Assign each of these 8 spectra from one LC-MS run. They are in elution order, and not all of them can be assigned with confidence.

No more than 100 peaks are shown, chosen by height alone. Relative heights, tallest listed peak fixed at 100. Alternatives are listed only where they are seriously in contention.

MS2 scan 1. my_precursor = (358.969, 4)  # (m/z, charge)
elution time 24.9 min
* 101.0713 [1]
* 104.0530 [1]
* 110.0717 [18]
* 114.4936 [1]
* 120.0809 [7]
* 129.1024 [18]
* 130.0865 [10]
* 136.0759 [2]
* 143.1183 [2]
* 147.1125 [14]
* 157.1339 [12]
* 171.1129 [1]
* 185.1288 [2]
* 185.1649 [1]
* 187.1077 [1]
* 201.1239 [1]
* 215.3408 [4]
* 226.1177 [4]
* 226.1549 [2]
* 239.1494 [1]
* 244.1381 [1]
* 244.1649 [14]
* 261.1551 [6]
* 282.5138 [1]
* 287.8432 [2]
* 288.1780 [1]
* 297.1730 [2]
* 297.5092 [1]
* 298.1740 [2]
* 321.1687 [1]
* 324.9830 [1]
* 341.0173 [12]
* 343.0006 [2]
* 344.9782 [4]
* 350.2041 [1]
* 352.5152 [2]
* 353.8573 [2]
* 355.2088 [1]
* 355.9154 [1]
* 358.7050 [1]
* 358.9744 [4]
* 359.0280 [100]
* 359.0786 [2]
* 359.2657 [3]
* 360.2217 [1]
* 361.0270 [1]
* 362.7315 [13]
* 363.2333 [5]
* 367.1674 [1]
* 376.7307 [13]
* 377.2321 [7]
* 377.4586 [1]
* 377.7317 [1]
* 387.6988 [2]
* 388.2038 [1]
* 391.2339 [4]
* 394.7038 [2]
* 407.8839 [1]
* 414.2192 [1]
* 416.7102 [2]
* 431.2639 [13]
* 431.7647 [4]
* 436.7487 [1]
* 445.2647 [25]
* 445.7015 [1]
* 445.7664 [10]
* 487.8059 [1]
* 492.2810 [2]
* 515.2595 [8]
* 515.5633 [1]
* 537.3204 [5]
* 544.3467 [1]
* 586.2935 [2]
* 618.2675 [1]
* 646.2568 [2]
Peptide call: RRQTPLHIAVNK
Match probability: 85%
Assignments: b7++ at 445.26 | immonium H at 110.07 | y1-H2O at 129.10 | y1 at 147.11 | b6++ at 376.73 | y4 at 431.26 | int(IA-CO) at 157.13 | b7++ M+1 at 445.77 | y1-NH3 at 130.09 | b6++ M+1 at 377.23 | y2 at 261.16 | b9++ at 537.32 | int(IA) at 185.13 | int(AV-CO) at 143.12 | b7+++ at 297.17 | b6++ M+2 at 377.73 | b7-NH3++ at 436.75 | int(AV) at 171.11 | immonium Q at 101.07 | y5 at 544.35 | b7+++ M+1 at 297.51

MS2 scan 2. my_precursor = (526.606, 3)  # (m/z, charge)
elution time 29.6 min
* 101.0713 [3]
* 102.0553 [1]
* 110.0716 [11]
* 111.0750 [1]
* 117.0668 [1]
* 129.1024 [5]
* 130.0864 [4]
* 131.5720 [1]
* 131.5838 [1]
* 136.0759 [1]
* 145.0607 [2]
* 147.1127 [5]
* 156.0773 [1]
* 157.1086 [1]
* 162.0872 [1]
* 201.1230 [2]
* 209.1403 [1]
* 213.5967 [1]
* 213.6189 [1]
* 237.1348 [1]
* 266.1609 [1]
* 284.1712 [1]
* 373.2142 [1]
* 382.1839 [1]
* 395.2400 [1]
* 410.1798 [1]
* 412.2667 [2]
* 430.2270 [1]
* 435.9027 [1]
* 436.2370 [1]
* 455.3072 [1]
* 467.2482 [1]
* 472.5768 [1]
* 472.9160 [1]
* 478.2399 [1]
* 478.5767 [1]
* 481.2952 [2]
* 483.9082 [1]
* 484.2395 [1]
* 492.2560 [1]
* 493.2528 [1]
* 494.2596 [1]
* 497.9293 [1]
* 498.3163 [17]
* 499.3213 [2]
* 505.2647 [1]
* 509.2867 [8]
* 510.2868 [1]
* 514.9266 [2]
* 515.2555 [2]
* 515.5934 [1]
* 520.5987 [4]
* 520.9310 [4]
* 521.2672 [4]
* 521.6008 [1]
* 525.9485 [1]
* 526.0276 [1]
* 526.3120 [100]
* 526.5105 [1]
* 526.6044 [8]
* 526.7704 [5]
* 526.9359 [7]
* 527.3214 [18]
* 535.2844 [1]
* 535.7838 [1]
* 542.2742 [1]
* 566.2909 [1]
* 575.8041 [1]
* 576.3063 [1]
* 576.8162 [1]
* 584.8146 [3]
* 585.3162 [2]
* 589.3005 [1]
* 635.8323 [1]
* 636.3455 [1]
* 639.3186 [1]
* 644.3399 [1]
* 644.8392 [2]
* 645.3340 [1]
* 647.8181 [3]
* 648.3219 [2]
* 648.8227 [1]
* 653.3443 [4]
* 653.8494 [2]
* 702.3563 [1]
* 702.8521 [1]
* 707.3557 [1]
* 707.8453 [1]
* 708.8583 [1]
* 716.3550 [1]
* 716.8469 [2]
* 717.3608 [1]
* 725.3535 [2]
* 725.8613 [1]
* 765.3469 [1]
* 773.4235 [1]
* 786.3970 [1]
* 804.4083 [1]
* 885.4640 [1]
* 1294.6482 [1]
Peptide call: no reliable match

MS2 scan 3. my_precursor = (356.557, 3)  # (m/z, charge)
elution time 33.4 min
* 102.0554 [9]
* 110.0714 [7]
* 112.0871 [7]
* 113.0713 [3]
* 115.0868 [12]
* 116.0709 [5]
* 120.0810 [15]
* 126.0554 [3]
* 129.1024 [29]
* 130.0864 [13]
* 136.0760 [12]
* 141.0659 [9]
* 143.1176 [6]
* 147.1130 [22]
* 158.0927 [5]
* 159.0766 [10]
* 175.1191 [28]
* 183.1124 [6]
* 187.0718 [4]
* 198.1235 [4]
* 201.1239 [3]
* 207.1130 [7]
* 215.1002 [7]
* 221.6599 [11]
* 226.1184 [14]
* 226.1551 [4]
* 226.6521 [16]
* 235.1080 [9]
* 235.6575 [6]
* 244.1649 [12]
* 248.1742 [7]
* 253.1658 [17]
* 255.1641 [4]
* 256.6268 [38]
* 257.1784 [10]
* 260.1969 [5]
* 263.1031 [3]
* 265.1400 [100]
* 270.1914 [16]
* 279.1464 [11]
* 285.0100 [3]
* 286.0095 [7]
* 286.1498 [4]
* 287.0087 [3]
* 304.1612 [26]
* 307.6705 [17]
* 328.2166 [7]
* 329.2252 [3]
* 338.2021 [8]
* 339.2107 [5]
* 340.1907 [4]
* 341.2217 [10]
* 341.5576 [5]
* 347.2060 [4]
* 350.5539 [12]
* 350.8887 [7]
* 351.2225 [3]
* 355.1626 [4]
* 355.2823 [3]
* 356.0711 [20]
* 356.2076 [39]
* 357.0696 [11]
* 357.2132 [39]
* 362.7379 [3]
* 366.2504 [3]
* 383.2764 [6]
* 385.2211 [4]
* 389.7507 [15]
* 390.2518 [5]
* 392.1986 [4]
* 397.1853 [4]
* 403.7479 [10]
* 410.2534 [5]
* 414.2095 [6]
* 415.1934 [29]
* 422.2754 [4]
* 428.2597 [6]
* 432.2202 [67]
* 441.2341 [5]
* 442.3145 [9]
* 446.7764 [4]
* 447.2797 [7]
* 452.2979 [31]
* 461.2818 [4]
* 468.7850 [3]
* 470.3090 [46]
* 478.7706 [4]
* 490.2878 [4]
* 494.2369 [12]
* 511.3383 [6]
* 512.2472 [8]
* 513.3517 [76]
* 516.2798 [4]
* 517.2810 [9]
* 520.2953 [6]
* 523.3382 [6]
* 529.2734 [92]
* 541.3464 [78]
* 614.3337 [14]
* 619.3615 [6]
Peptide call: no peptide assigned

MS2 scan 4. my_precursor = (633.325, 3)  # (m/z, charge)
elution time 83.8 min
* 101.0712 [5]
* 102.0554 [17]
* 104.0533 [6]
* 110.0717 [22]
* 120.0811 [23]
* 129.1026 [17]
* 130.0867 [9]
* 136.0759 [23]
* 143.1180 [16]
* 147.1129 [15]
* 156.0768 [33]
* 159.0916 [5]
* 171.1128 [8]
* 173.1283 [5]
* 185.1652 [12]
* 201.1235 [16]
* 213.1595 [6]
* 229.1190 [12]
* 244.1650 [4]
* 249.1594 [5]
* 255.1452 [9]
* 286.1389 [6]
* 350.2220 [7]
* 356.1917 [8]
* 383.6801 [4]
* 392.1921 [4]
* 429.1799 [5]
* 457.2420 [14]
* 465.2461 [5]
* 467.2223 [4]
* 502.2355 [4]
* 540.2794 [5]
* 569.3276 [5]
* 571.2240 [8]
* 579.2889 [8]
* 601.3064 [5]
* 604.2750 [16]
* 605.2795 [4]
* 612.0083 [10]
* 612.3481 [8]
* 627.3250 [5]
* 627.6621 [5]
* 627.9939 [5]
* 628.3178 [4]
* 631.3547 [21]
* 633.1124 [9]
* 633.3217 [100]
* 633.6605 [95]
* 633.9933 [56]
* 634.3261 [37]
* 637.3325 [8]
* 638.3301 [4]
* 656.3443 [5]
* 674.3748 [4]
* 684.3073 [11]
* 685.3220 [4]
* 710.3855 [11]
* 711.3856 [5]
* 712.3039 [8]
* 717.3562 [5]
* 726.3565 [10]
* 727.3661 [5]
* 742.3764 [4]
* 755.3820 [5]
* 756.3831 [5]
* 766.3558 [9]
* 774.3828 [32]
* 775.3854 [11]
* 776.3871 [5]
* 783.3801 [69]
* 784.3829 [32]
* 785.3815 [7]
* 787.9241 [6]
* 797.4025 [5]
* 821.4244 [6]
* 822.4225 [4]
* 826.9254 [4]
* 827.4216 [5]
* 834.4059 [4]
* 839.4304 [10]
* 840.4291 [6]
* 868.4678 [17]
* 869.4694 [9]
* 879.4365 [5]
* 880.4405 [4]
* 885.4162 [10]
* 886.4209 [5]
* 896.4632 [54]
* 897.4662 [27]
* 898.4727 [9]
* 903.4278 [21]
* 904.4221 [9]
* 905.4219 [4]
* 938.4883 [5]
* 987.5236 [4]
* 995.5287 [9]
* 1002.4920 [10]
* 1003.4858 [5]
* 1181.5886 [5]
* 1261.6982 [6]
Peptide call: unidentified

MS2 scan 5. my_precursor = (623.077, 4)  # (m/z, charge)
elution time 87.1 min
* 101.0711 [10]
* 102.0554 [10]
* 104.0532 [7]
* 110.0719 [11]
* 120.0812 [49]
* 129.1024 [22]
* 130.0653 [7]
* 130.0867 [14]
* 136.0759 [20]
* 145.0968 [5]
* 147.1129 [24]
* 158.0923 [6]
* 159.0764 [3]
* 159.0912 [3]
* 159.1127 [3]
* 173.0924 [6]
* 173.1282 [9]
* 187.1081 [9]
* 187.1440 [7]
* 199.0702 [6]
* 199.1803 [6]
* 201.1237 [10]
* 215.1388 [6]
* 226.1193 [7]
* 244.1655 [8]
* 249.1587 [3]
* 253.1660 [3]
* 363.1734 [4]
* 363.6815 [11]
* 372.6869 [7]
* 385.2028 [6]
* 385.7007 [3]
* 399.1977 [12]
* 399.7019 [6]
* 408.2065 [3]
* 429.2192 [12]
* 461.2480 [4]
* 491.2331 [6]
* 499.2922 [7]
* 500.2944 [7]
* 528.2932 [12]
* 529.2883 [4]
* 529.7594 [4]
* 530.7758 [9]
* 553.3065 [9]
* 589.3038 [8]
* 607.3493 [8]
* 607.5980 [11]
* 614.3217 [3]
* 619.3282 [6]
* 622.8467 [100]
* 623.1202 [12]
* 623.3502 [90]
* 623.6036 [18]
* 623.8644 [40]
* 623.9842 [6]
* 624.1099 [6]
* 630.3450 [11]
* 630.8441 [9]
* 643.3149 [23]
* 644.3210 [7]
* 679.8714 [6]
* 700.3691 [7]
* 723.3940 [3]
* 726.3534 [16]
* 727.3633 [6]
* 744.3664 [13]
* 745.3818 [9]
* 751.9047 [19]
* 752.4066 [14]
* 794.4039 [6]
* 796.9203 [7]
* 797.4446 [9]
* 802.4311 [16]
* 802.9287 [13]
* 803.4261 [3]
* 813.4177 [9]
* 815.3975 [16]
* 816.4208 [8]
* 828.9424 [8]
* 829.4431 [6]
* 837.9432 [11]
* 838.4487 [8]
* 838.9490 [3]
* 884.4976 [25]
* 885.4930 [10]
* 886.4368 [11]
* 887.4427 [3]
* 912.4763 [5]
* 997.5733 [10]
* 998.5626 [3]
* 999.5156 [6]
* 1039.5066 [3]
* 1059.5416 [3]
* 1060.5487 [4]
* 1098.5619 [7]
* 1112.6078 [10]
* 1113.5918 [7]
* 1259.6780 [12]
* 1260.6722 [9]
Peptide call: unidentified

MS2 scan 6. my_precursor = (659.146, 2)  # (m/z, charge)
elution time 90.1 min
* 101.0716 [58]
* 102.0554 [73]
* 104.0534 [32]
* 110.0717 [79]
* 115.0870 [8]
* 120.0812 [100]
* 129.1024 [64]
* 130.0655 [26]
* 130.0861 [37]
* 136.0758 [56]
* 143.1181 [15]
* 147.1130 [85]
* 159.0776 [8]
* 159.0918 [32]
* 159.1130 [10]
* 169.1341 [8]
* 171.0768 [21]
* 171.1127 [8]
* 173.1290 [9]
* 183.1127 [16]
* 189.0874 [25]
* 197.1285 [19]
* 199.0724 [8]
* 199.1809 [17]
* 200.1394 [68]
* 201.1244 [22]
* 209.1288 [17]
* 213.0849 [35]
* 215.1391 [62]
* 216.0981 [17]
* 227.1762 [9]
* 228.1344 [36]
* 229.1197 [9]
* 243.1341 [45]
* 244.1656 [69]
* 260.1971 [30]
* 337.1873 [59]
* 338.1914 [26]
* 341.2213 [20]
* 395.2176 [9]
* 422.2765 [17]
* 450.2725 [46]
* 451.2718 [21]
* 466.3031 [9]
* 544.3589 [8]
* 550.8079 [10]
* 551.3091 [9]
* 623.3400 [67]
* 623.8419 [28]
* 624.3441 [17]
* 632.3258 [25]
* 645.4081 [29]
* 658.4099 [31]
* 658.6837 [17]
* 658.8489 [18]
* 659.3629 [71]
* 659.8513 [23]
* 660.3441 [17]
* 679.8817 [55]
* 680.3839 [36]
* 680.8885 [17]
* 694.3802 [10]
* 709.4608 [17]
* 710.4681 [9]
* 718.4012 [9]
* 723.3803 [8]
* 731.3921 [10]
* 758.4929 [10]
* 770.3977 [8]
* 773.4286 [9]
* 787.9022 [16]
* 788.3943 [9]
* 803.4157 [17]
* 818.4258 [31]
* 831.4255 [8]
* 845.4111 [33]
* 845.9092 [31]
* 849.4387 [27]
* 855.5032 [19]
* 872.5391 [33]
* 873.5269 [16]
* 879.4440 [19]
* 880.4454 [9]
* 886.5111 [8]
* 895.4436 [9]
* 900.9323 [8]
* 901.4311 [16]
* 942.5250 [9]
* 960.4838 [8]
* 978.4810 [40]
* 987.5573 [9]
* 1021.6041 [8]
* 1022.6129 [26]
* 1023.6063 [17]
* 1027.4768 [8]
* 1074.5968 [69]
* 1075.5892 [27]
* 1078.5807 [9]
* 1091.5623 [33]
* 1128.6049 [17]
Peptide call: unassigned
Seems to contain ions of: NLIEMSELEIK, charge 2, m/z 659.85; its peaks: y1 at 147.11 | b2 at 228.13 | y2 at 260.20 | b3 at 341.22 | y6 at 718.40 | y7 at 849.44 | y8 at 978.48 | y9 at 1091.56

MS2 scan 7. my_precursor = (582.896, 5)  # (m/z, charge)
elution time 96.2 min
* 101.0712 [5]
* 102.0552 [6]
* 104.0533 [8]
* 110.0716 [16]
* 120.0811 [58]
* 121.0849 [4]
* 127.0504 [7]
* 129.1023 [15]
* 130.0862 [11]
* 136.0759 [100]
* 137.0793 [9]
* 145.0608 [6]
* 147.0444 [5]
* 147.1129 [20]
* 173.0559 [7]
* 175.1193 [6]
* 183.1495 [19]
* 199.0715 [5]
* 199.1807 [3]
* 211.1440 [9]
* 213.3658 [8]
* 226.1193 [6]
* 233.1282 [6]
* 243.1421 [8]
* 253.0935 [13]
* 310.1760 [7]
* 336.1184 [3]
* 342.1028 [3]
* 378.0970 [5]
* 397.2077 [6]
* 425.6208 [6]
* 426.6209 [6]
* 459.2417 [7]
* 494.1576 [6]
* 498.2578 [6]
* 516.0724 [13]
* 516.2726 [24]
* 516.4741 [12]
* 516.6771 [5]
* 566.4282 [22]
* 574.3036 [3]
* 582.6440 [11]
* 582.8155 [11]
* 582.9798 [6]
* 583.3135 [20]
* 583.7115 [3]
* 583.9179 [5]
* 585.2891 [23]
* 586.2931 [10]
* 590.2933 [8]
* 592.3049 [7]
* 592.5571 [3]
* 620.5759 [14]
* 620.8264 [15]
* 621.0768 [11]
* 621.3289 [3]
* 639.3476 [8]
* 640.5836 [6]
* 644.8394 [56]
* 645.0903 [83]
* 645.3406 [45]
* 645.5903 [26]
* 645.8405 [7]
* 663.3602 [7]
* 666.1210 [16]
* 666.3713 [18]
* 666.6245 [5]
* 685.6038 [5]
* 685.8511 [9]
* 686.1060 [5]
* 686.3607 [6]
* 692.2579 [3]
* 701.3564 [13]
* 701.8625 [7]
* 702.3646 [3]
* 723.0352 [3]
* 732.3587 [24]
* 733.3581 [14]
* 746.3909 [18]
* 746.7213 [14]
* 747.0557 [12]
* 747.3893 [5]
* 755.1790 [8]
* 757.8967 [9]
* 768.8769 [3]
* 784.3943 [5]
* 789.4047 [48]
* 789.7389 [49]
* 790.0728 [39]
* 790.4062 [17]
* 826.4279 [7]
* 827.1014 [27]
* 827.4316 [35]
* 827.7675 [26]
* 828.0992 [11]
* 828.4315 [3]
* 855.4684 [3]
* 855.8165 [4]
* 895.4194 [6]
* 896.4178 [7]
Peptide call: no confident match

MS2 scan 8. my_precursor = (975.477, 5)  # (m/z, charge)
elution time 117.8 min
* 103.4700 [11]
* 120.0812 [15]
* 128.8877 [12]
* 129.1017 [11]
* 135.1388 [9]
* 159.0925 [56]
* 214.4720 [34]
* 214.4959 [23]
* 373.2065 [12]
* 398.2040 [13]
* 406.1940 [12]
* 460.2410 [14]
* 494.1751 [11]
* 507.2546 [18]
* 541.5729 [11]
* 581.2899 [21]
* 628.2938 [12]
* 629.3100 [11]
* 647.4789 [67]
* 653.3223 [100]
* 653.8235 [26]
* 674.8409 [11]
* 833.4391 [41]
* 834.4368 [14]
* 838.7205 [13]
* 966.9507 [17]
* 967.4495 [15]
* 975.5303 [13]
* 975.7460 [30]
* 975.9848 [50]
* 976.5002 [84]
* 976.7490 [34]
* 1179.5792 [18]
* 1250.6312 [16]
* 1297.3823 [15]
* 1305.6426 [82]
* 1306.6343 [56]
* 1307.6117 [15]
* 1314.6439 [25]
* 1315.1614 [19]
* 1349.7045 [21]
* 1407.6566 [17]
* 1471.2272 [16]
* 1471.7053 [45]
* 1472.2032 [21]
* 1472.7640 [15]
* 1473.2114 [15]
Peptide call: unassigned

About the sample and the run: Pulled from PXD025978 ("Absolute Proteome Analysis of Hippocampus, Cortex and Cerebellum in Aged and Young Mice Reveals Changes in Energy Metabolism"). The material is from Mus musculus. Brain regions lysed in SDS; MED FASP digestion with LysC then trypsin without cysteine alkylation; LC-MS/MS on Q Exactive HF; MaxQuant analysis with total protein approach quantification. The sample: strain: C57BL/10J; extract: SDS lysate, MED FASP LysC and trypsin digest. Protein cleavage by trypsin. Setup: Q Exactive HF, HCD.